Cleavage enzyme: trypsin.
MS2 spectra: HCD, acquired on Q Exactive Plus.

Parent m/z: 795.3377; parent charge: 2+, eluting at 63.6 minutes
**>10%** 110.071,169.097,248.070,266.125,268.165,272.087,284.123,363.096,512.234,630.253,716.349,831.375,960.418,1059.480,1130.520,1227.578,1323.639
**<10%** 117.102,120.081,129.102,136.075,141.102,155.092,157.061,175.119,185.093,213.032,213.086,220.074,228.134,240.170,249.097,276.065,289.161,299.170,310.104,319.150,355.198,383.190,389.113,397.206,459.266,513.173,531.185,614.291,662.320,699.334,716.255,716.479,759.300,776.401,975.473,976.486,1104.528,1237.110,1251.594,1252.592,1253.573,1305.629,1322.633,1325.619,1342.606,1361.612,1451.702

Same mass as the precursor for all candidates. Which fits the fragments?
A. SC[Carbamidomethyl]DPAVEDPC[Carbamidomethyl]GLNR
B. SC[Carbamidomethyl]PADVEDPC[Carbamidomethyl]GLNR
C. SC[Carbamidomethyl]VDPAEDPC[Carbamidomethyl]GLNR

Choose A, SC[Carbamidomethyl]DPAVEDPC[Carbamidomethyl]GLNR. In terms of matched b and y ions, the counts are 16 for A, 12 for B and 10 for C.

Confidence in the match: near certain, 99%
Peaks accounted for: 141.10: int(PA-CO), 169.10: int(PA), 175.12: y1, 185.09: int(DP-CO), 213.09: int(DP), 220.07: a2, 228.13: int(LN), 248.07: b2, 268.17: int(PAV), 276.07: int(C[Carbamidomethyl]D), 284.12: int(DPA), 289.16: y2, 363.10: b3, 383.19: int(DPAV), 397.21: int(PAVE), 459.27: y4, 512.23: int(PAVED), 513.17: b5-H2O, 531.19: b5, 614.29: y11 2+, 630.25: b6, 716.35: y6, 759.30: b7, 831.38: y7, 960.42: y8, 1059.48: y9, 1130.52: y10, 1227.58: y11, 1342.61: y12